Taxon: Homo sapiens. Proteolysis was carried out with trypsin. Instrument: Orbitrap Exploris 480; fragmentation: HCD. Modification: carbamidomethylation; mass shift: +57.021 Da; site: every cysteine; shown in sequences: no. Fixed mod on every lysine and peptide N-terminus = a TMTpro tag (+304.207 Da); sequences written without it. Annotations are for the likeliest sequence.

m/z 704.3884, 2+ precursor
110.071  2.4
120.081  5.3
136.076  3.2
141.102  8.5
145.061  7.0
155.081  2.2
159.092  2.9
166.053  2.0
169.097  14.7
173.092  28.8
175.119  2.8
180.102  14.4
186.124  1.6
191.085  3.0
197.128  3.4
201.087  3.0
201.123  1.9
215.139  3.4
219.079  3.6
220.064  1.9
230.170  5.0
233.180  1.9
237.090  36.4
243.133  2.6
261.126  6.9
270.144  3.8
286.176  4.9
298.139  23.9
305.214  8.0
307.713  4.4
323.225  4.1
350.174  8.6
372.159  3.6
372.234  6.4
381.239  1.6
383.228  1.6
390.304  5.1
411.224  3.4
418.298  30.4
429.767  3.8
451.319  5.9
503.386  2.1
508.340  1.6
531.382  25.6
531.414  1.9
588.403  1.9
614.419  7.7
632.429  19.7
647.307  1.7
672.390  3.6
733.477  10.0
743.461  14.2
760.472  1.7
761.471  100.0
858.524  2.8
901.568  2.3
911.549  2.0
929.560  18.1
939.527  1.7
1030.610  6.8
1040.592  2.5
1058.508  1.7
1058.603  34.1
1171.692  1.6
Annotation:
- 141.102: PA-CO internal
- 169.097: PA internal
- 173.092: y(2)-CH4SO
- 197.128: IT-H2O internal
- 201.087: AE internal
- 215.139: IT internal
- 219.079: y(2)-H2O
- 237.090: y(2)
- 243.133: EI internal
- 261.126: IM(+15.99) internal
- 286.176: y(3)-CH4SO
- 298.139: EPA internal
- 305.214: whole tag
- 350.174: y(3)
- 390.304: a(1)
- 411.224: PAEI internal
- 418.298: b(1)
- 503.386: a(2)
- 531.382: b(2)
- 614.419: b(3)-H2O
- 632.429: b(3)
- 647.307: y(6)
- 672.390: precursor-CH4SO++
- 733.477: a(4)
- 743.461: b(4)-H2O
- 761.471: b(4)
- 858.524: b(5)
- 901.568: a(6)
- 911.549: b(6)-H2O
- 929.560: b(6)
- 1030.610: a(7)
- 1040.592: b(7)-H2O
- 1058.603: b(7)
- 1171.692: b(8)
Candidates, best first: {"LITEPAEIM(+15.99)A": 0.99}
Precursor mass error: -2.1 ppm | Share of listed intensity explained: 81% | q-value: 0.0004 | Taxon: Homo sapiens | Observed mass: 1406.762 Da